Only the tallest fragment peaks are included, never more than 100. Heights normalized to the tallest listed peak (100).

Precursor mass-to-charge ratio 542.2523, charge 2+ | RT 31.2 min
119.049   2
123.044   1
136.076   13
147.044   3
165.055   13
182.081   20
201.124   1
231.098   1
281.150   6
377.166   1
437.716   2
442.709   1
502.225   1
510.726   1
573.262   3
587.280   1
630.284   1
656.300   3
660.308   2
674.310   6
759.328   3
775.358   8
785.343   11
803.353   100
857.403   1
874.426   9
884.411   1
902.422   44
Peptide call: SEREATEVY (0.99)
Modifications: none; Molecular formula: C45H70N12O19; Error: +1.9 ppm; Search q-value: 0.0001; Source protein: Guanylate-binding protein 3 (GBP3, Q9H0R5); Position in protein: 358-366; Order taken from the database: S1-E4
Fragment matches: 182.081 (y1+), 281.150 (y2+), 502.225 (b4+), 573.262 (b5+), 674.310 (b6+), 803.353 (b7+), 902.422 (b8+), 656.300 (b6-H2O+), 785.343 (b7-H2O+), 884.411 (b8-H2O+), 442.709 (b8-H2O++), 775.358 (a7+), 874.426 (a8+), 231.098 (TE internal), 136.076 (immonium Y)

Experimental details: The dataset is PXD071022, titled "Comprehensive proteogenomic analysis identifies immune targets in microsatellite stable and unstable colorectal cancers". The sample was sourced from Homo sapiens. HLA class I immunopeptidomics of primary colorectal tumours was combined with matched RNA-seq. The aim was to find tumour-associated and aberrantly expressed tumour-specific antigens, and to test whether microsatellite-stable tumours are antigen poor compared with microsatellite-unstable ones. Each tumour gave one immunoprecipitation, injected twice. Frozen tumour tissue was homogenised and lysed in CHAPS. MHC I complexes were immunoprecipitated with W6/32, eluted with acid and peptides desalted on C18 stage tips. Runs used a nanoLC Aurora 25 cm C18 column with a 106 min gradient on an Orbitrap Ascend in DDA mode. No protease step here; the peptides were measured undigested. The instrument used was Orbitrap Ascend.